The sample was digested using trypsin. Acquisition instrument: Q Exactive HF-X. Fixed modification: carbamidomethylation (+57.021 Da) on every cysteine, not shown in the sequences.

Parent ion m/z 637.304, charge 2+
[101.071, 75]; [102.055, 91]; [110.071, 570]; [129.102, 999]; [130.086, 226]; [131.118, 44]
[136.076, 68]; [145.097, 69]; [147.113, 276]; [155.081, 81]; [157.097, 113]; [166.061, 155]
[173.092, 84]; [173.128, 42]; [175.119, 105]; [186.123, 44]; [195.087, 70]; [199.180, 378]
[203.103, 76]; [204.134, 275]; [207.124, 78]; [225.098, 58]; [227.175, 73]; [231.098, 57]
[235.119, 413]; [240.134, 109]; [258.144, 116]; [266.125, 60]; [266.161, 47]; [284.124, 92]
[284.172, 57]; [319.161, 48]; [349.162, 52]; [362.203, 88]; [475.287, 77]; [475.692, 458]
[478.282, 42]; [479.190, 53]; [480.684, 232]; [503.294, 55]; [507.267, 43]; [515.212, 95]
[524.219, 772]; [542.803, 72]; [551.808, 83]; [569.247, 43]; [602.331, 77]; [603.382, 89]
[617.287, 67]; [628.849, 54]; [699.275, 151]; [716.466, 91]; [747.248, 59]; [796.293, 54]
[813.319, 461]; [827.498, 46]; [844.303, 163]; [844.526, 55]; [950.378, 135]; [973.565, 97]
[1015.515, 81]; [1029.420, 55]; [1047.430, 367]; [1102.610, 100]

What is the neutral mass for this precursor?
The value is 1272.593 Da, the product of (m/z − 1.00728) and 2.

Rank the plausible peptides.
{"LIPHNGYCDGK": "99%"}

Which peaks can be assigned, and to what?
H immonium at 110.071, y1-H2O at 129.102, y1-NH3 at 130.086, Y immonium at 136.076, y1 at 147.113, y2-H2O at 186.123, a2 at 199.180, y2 at 204.134, int(PH-CO) at 207.124, b2 at 227.175, int(PH) at 235.119, y3 at 319.161, int(PHN) at 349.162, y8²⁺ at 475.692, y4 at 479.190, y9-H2O²⁺ at 515.212, y9²⁺ at 524.219, int(PHNGY) at 569.247, y6 at 699.275, y7-NH3 at 796.293, y7 at 813.319, y8 at 950.378, y9-H2O at 1029.420, y9 at 1047.430